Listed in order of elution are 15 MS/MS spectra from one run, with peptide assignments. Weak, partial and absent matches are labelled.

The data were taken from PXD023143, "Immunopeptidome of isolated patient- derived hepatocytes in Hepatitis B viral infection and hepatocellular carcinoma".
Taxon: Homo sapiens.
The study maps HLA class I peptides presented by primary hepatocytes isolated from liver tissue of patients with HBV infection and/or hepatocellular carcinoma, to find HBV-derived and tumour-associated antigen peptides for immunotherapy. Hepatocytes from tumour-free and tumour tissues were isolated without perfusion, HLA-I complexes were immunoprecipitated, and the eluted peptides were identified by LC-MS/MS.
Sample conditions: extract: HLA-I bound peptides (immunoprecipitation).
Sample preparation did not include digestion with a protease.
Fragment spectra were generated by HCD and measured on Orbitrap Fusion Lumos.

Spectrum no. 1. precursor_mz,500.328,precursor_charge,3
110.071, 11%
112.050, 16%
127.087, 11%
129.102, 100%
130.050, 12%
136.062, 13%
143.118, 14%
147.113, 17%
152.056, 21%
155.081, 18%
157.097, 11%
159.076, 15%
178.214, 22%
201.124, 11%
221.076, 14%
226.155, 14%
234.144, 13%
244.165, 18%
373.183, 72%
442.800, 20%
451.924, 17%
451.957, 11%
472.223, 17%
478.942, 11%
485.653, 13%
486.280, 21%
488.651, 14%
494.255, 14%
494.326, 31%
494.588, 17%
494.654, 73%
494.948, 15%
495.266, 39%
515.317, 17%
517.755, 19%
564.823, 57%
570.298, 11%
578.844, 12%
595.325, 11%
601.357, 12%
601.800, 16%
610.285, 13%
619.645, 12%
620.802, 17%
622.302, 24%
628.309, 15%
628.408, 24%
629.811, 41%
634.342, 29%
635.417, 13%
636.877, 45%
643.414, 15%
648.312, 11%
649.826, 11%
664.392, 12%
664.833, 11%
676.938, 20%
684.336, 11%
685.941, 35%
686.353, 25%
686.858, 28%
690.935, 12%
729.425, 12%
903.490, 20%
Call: KTKKEIKKVATPK
How sure: 95%
Next best: none in contention
Ion assignments:
- 147.113: y1
- 244.165: y2
- 515.317: y5
- 643.414: y6
- 442.800: y8^2+
- 635.417: y11^2+
- 685.941: y12^2+
- 628.408: b11^2+
- 676.938: b12^2+
- 129.102: y1-H2O
- 226.155: y2-H2O
- 494.326: prec-H2O^3+
- 494.654: prec-NH3^3+

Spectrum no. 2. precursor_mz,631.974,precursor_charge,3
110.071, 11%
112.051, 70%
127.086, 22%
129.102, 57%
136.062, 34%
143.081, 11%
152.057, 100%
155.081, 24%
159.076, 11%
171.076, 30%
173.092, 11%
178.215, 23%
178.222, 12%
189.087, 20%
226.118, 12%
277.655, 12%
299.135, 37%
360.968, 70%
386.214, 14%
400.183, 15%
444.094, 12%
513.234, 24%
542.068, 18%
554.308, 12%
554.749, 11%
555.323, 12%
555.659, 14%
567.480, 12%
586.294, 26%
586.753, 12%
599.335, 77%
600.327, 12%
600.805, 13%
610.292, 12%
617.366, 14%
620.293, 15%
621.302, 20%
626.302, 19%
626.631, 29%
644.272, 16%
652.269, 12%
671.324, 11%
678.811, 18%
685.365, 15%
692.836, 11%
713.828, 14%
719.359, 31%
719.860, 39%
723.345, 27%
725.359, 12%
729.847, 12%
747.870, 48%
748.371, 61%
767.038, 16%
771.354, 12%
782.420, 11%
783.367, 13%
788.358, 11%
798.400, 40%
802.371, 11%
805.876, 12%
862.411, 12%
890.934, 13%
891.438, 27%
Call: no confident match

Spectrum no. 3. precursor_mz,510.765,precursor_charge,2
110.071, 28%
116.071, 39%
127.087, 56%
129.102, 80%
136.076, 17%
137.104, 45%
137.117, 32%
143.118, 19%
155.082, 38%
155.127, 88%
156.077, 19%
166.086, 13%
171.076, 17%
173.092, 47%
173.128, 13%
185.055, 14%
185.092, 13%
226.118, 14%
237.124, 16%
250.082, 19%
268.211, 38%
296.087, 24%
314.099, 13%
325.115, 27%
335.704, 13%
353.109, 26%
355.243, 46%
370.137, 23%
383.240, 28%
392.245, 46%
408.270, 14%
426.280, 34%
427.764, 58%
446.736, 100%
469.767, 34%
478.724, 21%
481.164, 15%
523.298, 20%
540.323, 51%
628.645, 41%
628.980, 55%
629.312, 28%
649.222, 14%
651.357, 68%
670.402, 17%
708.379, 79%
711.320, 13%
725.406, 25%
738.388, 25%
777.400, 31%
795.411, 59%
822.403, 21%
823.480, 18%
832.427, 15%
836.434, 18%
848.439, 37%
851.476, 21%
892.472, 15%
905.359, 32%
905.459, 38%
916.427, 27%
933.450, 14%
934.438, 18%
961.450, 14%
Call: no peptide assigned

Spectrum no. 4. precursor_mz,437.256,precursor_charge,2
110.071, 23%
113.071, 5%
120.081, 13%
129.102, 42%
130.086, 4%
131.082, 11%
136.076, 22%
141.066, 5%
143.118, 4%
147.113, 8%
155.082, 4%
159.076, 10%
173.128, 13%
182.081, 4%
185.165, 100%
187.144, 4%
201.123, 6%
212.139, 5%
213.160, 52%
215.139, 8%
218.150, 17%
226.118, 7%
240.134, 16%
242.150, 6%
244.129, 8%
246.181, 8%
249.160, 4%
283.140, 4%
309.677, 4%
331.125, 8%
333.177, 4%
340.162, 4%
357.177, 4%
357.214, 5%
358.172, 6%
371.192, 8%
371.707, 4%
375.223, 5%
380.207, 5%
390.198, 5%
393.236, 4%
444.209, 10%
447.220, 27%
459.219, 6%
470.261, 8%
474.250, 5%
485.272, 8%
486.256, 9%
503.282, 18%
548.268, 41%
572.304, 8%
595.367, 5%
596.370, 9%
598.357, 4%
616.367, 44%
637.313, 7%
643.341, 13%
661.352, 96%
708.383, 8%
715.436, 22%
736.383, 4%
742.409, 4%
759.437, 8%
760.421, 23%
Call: IVLTGGDKA
How sure: 90%
Next best: none in contention
Ion assignments:
- 218.150: y2
- 333.177: y3
- 390.198: y4
- 447.220: y5
- 548.268: y6
- 661.352: y7
- 760.421: y8
- 213.160: b2
- 201.123: y2-NH3
- 643.341: y7-H2O
- 742.409: y8-H2O
- 371.707: y8-H2O^2+
- 185.165: a2
- 131.082: int. TG-CO
- 141.066: int. TG-H2O
- 159.076: int. TG
- 187.144: int. LT-CO
- 215.139: int. LT
- 244.129: int. DK
- 331.125: int. TGGD
- 358.172: int. GGDK

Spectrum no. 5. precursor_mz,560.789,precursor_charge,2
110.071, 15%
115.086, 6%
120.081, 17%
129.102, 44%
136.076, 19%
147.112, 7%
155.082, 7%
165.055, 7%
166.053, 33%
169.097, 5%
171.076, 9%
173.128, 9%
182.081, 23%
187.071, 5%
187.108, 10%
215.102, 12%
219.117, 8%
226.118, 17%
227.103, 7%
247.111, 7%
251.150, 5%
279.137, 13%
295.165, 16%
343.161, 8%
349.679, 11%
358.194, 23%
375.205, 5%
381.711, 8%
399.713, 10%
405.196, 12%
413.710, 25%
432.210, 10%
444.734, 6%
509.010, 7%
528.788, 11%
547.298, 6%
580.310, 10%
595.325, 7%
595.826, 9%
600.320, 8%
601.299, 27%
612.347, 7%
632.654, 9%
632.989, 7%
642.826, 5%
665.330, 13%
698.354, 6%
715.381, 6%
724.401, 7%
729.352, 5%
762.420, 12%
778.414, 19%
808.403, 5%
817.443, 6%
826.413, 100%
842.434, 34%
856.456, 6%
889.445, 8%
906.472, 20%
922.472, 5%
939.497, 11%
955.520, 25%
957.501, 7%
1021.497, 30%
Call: VDQLRTELM[Oxidation]
How sure: 98%
Next best: none in contention
Ion assignments:
- 166.053: y1
- 279.137: y2
- 665.330: y5
- 778.414: y6
- 906.472: y7
- 1021.497: y8
- 215.102: b2
- 343.161: b3
- 612.347: b5
- 842.434: b7
- 955.520: b8
- 889.445: y7-NH3
- 444.734: y7-H2O^2+
- 957.501: y8-CH4SO
- 595.325: b5-NH3
- 187.108: a2
- 528.788: prec-CH4SO^2+

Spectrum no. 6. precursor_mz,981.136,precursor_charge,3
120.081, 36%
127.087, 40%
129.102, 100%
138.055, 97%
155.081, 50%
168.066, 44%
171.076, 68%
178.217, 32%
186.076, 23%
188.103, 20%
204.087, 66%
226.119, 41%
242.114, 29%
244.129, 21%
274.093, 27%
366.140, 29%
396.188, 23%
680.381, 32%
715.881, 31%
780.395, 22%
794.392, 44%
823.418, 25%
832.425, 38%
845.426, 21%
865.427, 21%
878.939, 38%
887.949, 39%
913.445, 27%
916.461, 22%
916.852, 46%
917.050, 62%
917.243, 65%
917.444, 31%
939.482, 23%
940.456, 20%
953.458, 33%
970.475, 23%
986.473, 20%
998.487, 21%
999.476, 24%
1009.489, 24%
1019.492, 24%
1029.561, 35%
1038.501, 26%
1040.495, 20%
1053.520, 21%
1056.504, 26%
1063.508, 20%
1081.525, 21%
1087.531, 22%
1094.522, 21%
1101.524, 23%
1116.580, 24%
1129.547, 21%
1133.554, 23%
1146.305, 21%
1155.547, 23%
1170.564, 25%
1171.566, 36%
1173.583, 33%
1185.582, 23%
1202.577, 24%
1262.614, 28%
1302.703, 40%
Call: no reliable match

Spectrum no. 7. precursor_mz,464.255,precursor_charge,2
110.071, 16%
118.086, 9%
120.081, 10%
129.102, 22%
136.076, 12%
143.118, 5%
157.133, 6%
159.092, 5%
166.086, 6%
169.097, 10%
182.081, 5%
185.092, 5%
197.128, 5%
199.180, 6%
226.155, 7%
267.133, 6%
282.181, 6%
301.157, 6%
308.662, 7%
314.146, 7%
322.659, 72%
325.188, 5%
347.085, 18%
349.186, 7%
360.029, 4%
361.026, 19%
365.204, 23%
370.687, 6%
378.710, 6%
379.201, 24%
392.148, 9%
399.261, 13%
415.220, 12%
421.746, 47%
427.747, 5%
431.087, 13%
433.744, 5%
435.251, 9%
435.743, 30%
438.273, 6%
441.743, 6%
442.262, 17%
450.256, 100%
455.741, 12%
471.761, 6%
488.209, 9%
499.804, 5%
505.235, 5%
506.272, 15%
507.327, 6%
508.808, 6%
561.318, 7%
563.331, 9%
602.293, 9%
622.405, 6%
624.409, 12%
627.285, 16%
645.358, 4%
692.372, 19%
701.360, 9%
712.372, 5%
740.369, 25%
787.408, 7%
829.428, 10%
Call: unidentified

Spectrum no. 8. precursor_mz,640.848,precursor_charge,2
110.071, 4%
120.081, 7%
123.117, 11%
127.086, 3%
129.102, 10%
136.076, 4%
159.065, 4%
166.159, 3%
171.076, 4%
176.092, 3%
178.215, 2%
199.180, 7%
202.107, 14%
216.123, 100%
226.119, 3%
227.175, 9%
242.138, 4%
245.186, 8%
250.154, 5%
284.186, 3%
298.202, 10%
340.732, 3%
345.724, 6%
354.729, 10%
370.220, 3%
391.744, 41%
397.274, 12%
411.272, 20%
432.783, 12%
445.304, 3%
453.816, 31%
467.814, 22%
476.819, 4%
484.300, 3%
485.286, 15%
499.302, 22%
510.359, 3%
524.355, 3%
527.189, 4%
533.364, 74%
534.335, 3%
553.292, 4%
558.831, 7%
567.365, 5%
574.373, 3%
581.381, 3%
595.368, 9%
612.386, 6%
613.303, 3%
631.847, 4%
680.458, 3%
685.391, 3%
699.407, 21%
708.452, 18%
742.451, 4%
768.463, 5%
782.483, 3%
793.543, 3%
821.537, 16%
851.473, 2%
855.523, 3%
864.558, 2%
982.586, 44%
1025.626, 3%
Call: no reliable match

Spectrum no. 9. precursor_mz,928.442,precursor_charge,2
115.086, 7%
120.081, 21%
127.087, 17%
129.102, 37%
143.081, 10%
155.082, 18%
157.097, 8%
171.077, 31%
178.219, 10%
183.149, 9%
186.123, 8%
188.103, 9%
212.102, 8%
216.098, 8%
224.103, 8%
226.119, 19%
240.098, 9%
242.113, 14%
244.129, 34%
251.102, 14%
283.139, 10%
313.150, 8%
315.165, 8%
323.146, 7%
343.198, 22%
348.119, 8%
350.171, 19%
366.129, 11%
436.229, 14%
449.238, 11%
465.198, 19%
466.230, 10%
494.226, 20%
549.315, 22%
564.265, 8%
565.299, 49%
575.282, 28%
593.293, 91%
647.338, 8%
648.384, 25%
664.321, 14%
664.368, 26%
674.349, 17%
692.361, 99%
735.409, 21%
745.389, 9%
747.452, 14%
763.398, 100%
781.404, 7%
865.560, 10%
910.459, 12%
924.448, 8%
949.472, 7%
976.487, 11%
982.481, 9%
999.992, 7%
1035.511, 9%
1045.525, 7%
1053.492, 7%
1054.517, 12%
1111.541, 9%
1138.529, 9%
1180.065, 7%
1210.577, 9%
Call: none found

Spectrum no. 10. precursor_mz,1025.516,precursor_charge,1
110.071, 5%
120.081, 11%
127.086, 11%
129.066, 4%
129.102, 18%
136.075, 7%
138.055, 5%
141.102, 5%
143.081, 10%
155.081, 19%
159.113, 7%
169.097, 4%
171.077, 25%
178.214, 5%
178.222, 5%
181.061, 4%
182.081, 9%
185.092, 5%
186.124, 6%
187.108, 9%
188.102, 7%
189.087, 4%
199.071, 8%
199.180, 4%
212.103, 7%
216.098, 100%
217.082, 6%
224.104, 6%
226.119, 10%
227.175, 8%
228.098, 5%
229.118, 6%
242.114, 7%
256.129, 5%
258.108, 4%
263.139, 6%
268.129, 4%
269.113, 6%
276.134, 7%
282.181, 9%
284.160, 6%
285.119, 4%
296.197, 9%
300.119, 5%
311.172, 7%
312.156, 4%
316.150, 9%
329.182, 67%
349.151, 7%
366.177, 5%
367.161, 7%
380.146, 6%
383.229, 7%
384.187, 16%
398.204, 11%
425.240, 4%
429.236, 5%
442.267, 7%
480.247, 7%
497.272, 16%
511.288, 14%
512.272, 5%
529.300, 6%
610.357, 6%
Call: SQILSVESY
How sure: 95%
Next best: none in contention
Ion assignments:
- 182.081: y1
- 269.113: y2
- 216.098: b2
- 329.182: b3
- 442.267: b4
- 529.300: b5
- 380.146: y3-H2O
- 425.240: b4-NH3
- 511.288: b5-H2O
- 512.272: b5-NH3
- 610.357: b6-H2O
- 188.102: a2
- 316.150: int. SVE
- 429.236: int. LSVE
- 136.075: imm(Y)

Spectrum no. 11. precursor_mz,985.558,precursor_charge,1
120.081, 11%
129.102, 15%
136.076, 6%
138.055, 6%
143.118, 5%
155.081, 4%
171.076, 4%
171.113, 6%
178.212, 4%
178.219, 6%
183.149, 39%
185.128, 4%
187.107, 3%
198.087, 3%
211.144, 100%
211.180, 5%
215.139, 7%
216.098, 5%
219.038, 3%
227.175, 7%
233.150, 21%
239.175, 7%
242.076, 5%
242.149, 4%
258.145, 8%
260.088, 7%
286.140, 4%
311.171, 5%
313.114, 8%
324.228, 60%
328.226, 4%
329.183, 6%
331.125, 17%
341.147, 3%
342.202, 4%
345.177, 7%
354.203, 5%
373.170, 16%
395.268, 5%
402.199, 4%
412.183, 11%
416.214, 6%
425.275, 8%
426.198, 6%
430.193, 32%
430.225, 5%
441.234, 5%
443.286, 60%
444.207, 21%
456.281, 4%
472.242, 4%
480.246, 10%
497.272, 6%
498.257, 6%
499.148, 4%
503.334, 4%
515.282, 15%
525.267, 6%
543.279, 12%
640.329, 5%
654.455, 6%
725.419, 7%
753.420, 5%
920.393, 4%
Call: AVDSGIPLLT
How sure: 95%
Next best: none in contention
Ion assignments:
- 233.150: y2
- 443.286: y4
- 171.113: b2
- 286.140: b3
- 373.170: b4
- 430.193: b5
- 543.279: b6
- 640.329: b7
- 753.420: b8
- 215.139: y2-H2O
- 328.226: y3-H2O
- 425.275: y4-H2O
- 412.183: b5-H2O
- 525.267: b6-H2O
- 143.118: a2
- 258.145: a3
- 345.177: a4
- 402.199: a5
- 515.282: a6
- 725.419: a8
- 242.076: int. DSG-H2O
- 260.088: int. DSG
- 324.228: int. IPL

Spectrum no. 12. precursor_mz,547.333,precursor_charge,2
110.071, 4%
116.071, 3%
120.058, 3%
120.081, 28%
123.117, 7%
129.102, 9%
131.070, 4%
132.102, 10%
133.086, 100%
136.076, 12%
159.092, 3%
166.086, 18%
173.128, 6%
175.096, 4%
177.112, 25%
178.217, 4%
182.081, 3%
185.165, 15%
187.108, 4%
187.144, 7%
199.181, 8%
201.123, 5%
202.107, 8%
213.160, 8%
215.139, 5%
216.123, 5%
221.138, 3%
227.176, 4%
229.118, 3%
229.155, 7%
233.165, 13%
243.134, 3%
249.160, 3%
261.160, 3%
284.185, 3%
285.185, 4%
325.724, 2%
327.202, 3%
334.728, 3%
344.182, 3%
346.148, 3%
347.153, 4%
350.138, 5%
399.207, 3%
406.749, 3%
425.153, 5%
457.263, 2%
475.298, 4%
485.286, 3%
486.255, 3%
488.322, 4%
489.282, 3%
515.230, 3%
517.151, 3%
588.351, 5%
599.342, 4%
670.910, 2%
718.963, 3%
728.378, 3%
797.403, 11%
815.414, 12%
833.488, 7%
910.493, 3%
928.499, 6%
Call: unassigned

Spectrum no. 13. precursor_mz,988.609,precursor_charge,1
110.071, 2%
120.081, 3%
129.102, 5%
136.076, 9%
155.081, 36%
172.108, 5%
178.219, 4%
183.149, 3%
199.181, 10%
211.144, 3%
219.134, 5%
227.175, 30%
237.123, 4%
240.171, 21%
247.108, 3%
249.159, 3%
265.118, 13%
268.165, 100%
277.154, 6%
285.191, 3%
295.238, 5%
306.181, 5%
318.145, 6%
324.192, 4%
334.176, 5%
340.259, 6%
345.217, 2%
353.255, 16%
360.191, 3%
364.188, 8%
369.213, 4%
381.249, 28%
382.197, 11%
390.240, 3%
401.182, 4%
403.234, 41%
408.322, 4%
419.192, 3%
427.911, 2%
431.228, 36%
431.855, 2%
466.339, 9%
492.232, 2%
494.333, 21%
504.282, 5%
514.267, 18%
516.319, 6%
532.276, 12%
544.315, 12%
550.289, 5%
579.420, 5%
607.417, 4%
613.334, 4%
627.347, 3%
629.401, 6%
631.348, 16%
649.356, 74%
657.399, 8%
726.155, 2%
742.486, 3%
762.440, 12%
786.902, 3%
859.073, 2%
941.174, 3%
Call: LLLPGIYTV
How sure: 90%
Next best: none in contention
Ion assignments:
- 219.134: y2
- 382.197: y3
- 649.356: y6
- 762.440: y7
- 227.175: b2
- 340.259: b3
- 494.333: b5
- 607.417: b6
- 364.188: y3-H2O
- 631.348: y6-H2O
- 199.181: a2
- 466.339: a5
- 579.420: a6
- 268.165: int. LPG
- 334.176: int. GIY
- 381.249: int. LLPG
- 431.228: int. PGIY
- 532.276: int. PGIYT
- 136.076: imm(Y)

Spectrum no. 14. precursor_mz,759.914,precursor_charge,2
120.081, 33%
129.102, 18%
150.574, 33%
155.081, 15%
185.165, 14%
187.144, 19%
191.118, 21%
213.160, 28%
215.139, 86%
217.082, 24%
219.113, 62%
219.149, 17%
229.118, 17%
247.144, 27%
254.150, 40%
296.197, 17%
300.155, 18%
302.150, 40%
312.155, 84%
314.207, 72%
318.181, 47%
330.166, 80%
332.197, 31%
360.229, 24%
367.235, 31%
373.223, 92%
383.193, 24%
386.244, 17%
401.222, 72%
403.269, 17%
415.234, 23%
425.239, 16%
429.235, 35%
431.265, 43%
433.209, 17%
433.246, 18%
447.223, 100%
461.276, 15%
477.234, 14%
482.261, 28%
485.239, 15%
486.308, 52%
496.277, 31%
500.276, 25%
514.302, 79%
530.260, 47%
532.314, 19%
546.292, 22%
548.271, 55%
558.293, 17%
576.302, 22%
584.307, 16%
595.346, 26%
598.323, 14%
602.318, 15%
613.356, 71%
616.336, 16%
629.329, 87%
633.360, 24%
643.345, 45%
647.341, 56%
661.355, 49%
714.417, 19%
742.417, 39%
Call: no reliable match

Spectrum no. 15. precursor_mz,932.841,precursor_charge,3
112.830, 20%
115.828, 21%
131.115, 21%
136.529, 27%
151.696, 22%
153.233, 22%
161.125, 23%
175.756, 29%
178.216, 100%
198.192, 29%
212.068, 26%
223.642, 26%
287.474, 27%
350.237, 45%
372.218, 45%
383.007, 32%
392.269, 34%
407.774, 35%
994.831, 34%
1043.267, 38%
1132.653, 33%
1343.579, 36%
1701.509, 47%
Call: not identified